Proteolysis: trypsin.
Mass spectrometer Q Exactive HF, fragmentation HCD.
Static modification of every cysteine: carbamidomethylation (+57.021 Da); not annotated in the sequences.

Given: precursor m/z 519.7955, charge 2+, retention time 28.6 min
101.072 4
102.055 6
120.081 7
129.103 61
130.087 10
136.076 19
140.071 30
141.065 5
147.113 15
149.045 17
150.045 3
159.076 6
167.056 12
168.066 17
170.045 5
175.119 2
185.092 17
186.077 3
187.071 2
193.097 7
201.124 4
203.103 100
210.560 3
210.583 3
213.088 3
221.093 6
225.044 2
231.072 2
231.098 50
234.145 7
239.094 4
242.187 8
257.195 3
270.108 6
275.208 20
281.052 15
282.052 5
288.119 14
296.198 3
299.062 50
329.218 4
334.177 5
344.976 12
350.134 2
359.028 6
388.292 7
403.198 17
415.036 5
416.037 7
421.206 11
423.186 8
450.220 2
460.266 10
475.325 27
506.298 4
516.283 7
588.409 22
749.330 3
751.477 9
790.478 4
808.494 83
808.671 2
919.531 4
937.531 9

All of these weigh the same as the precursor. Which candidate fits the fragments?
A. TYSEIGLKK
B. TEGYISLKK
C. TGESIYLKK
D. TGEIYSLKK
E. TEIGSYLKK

Answer: B (TEGYISLKK). b and y ions matched: 4 for A, 10 for B, 7 for C, 8 for D and 6 for E.

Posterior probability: 99%
Identified fragments:
immonium E: 102.055
y1-H2O: 129.103
y1-NH3: 130.087
immonium Y: 136.076
y1: 147.113
internal-EG-CO: 159.076
internal-EG: 187.071
internal-GY-CO: 193.097
internal-IS: 201.124
a2: 203.103
b2-H2O: 213.088
internal-GY: 221.093
b2: 231.098
internal-LK: 242.187
y2-H2O: 257.195
b3-H2O: 270.108
y2: 275.208
b3: 288.119
internal-SLK: 329.218
internal-GYI: 334.177
internal-EGY: 350.134
y3: 388.292
internal-GYIS: 421.206
y8-H2O++: 460.266
y4: 475.325
y5: 588.409
y6: 751.477
y7-H2O: 790.478
y7: 808.494
y8-H2O: 919.531
y8: 937.531